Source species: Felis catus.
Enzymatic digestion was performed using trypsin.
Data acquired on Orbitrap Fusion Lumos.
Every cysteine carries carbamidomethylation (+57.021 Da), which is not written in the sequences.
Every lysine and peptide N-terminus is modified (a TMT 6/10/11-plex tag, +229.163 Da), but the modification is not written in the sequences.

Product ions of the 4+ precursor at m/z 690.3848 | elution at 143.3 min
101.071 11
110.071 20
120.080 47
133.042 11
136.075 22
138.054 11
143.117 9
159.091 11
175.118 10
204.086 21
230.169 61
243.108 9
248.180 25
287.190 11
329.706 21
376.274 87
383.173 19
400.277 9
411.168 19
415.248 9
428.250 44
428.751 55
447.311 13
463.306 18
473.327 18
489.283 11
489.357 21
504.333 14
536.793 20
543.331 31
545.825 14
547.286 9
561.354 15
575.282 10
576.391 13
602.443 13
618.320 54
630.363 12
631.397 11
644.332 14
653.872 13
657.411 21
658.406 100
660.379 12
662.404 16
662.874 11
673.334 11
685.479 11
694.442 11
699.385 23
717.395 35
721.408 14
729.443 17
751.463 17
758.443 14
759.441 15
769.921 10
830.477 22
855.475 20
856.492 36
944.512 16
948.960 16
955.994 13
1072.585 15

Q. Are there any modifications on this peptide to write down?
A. The answer is no.

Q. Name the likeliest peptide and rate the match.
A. AVTESINQLITLCTQQAPGQK - secure, 99%

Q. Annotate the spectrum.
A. 101.071 (imm. Q); 133.042 (imm. C(cam)); 230.169 (tag ion); 329.706 (y4++); 376.274 (y1); 400.277 (b2); 473.327 (a3); 504.333 (y2); 561.354 (y3); 630.363 (b4); 658.406 (y4); 699.385 (b5-H2O); 717.395 (b5); 729.443 (y5); 830.477 (b6); 1072.585 (b8)